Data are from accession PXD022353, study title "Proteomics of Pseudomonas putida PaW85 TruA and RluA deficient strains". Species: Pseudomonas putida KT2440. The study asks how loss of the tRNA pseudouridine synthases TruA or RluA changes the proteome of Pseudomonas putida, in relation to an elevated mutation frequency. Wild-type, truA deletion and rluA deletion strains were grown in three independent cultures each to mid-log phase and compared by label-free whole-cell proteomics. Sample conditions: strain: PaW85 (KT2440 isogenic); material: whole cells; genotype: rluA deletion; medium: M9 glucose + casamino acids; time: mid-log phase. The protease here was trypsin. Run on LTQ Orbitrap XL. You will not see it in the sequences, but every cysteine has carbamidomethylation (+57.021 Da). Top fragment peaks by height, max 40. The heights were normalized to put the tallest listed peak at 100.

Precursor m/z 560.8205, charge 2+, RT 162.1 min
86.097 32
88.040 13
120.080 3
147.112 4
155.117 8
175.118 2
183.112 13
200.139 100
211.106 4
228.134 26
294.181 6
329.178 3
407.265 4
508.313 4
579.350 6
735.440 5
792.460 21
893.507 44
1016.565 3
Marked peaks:
| m/z | ion |
|---|---|
| 86.097 | immonium L/I |
| 120.080 | immonium F |
| 147.112 | y1 |
| 200.139 | a2 |
| 211.106 | b2-NH3 |
| 228.134 | b2 |
| 294.181 | y2 |
| 329.178 | b3 |
| 407.265 | y3 |
| 508.313 | y4 |
| 579.350 | y5 |
| 735.440 | y7 |
| 792.460 | y8 |
| 893.507 | y9 |
Best match: NLTGGVATLFK
Confidence: high
Chemical formula: C51H85N13O15
Error: -2.1 ppm
Cleavages seen: 8 of 10
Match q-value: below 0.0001
Precursor neutral mass: 1119.626 Da
Order not shown by the fragments: N1-L2, G5-V6